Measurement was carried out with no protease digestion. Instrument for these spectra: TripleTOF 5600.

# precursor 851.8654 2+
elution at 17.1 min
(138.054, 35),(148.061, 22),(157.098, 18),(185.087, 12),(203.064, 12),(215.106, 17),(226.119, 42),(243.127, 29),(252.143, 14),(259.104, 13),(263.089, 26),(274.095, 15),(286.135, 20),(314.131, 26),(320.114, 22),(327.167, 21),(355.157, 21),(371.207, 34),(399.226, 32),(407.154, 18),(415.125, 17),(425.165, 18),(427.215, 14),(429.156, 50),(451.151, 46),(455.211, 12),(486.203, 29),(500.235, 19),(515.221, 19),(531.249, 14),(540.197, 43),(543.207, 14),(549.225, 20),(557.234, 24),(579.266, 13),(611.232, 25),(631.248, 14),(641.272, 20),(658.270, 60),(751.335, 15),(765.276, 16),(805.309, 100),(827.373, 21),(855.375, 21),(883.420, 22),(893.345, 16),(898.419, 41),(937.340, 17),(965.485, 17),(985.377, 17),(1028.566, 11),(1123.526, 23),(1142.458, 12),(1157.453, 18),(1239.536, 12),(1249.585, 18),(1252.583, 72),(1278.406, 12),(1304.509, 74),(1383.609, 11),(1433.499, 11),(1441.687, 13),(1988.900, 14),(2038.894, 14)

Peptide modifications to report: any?
Negative.

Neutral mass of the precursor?
Result 1701.716 Da; calc: (m/z − 1.00728) × 2.

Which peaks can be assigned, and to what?
y1 +E 148.061 | y2 +D 263.089 | y3 +G 320.114 | y4 +M 451.151 | y7 +PQE 805.309 | y12 1304.509 | b2 +GV 157.098 | b4 +IE 399.226 | b8 827.373 | b9 +A 898.419 | b11 +PQ 1123.526 | b12 +E 1252.583 | b13 +M 1383.609 | int PDT 314.131 | int PQE 355.157 | int IEPD 455.211 | int PQEM 486.203

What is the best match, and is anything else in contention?
GVIEPDTDAPQEMGDE, 99%